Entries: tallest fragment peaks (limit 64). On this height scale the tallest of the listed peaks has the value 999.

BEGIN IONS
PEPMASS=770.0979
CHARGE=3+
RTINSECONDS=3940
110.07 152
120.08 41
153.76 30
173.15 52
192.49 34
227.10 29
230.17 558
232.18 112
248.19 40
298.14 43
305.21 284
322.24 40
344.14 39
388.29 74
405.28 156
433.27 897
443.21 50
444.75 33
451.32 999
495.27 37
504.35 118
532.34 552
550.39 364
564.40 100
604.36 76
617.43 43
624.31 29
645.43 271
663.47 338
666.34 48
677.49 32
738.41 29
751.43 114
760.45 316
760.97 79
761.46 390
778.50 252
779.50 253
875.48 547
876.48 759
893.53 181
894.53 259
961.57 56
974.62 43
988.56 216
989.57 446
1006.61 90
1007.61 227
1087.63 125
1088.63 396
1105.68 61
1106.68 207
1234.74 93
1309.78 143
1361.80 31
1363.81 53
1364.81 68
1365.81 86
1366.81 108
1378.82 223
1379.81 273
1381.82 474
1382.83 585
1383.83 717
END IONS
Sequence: [+304.2071]-GIEFHTEESPEAIIK[+304.2071], probability 90%
Modified residues: a TMTpro tag on the N-terminus and a TMTpro tag on K15; Error: +4.8 ppm; Cleavages seen: 9 of 14; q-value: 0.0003; Observed mass: 2307.272 Da
Explained peaks: 110.07 -> H immonium, 120.08 -> F immonium, 305.21 -> tag ion, 444.75 -> b_5^2+, 451.32 -> y_1, 495.27 -> b_6^2+, 564.40 -> y_2, 604.36 -> b_3, 624.31 -> b_8^2+, 677.49 -> y_3, 751.43 -> b_4, 974.62 -> y_6
Further peaks fit a co-eluting peptide: [+304.2071]-QVIDDIVK[+304.2071] (2+), giving 532.34 -> b_2, 550.39 -> y_2, 645.43 -> b_3, 663.47 -> y_3, 760.45 -> b_4, 778.50 -> y_4, 875.48 -> b_5, 893.53 -> y_5, 988.56 -> b_6, 1006.61 -> y_6, 1087.63 -> b_7, 1105.68 -> y_7

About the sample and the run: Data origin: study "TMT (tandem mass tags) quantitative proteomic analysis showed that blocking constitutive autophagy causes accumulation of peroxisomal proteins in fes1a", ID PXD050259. The biological source of the sample is Arabidopsis thaliana. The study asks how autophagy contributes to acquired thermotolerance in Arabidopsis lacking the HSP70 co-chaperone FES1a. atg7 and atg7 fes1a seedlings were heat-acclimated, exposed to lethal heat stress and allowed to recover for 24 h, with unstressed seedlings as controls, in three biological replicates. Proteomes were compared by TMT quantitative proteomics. The sample: material: seedlings; medium: MS solid medium. The proteins underwent trypsin digestion. Fragmentation: HCD; instrument: Q Exactive HF.